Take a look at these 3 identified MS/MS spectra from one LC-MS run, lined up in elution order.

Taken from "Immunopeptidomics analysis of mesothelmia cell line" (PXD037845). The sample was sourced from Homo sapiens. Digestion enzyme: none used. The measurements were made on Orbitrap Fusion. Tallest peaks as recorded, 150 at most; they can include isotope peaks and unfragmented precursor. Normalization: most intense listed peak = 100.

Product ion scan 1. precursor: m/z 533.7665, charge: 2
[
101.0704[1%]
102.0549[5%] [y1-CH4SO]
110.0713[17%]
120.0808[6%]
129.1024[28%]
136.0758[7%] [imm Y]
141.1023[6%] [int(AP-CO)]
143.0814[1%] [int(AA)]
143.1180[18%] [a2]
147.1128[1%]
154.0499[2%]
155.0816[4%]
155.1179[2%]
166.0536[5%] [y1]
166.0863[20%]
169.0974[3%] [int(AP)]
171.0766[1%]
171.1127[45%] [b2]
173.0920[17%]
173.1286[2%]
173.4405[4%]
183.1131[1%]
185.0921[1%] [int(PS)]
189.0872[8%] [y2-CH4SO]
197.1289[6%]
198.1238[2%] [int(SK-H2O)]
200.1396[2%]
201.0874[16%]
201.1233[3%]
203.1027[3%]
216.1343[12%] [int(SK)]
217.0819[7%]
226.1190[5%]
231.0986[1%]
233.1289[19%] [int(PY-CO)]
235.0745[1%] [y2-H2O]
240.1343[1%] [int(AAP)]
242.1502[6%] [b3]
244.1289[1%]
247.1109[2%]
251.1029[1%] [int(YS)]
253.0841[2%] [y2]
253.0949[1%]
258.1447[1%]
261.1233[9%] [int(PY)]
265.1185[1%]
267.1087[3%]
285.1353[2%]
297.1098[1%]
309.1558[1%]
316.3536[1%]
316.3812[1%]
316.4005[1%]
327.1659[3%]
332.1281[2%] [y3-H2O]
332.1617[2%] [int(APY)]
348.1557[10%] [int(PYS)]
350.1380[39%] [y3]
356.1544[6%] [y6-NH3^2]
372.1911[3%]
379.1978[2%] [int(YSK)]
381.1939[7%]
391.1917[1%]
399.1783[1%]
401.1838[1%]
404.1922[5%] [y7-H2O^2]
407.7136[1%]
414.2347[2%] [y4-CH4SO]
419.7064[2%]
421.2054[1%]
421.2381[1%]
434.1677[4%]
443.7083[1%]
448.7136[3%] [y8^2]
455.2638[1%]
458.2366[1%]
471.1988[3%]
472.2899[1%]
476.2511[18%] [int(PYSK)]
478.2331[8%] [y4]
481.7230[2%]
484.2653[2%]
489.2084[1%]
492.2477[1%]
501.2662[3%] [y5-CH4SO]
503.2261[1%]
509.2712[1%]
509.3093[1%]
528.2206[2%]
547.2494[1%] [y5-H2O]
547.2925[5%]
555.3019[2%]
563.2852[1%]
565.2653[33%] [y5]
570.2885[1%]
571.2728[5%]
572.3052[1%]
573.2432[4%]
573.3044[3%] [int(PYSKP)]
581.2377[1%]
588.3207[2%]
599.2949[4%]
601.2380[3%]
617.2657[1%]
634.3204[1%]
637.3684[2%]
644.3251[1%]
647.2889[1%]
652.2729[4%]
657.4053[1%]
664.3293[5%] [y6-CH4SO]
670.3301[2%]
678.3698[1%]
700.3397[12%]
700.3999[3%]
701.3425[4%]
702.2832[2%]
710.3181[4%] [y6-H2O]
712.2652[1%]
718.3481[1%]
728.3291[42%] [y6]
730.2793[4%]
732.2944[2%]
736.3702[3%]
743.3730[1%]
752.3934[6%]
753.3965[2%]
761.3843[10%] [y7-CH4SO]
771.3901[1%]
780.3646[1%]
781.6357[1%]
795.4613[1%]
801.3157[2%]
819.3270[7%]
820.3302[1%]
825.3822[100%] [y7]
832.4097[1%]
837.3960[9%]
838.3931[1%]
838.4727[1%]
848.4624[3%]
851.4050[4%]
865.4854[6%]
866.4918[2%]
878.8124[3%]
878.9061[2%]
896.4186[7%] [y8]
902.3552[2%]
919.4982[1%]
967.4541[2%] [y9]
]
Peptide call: VAAPYSKPSM(+15.99)
Match confidence: 0.99
Probable co-eluting peptide: SEAKAFHDY [z=2] - b2 217.0819, y2 297.1098, y3 434.1677, y4 581.2377, b6 634.3204, y5 652.2729, y6 780.3646, y7 851.4050

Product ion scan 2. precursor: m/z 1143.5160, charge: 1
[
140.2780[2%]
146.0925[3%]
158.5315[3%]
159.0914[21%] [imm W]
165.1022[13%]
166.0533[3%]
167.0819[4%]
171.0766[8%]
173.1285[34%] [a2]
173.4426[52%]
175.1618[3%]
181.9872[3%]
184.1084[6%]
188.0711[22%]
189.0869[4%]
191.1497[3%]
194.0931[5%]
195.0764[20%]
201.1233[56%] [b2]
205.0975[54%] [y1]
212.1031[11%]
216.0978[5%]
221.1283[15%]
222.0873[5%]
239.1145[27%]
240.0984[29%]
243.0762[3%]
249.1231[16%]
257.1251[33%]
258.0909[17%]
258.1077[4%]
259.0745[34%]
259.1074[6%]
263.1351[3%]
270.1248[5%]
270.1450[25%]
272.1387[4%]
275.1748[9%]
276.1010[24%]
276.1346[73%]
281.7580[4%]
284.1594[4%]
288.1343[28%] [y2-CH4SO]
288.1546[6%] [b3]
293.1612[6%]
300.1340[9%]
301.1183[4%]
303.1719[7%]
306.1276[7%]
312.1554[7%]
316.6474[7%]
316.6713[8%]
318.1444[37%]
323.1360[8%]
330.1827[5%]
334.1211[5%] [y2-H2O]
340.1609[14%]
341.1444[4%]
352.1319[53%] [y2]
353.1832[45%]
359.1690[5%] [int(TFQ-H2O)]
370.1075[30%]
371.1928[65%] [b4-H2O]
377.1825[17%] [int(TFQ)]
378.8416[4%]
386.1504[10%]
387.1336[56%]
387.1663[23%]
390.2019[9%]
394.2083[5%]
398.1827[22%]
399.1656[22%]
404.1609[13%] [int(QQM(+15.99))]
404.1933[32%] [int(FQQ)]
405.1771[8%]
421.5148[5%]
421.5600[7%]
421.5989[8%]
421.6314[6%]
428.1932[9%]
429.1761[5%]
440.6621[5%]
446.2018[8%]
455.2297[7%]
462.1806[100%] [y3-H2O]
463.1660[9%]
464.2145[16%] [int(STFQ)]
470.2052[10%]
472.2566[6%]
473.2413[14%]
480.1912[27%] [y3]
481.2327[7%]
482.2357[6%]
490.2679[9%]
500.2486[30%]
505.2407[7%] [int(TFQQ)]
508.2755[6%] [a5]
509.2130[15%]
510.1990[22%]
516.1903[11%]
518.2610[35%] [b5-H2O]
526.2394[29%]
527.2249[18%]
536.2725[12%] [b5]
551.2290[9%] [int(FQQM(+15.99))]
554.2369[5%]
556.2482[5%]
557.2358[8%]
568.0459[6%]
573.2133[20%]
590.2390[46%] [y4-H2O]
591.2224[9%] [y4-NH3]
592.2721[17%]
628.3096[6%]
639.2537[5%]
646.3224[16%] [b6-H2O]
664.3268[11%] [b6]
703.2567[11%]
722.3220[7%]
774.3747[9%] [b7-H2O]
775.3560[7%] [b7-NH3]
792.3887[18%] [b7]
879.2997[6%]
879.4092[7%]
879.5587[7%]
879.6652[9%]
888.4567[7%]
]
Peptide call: SLSTFQQM(+15.99)W
Match confidence: 0.99

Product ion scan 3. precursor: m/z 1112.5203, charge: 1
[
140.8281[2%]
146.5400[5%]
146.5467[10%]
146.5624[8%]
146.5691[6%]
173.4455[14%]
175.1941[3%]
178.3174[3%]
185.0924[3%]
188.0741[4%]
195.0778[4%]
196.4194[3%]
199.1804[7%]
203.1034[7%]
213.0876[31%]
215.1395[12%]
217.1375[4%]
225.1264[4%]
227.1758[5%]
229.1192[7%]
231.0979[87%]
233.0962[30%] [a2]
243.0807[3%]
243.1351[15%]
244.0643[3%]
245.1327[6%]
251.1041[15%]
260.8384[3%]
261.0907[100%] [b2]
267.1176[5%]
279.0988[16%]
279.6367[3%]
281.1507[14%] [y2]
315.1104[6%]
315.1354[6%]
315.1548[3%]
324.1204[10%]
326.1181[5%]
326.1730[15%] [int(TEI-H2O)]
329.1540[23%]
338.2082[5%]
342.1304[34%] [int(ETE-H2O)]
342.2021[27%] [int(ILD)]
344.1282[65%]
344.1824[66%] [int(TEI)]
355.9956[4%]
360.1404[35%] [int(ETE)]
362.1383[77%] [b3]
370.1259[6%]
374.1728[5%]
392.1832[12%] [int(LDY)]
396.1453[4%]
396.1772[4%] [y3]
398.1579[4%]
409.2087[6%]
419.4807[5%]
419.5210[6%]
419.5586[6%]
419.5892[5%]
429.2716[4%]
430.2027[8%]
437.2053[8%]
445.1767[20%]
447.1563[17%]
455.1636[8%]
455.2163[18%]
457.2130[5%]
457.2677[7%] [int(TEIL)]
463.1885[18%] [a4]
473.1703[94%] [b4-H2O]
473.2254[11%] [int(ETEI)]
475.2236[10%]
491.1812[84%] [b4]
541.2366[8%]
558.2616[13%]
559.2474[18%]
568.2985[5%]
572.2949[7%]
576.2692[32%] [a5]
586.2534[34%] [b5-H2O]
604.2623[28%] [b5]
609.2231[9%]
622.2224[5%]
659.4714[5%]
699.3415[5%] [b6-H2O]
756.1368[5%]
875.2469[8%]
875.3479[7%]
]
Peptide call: METEILDYV
Match confidence: 0.99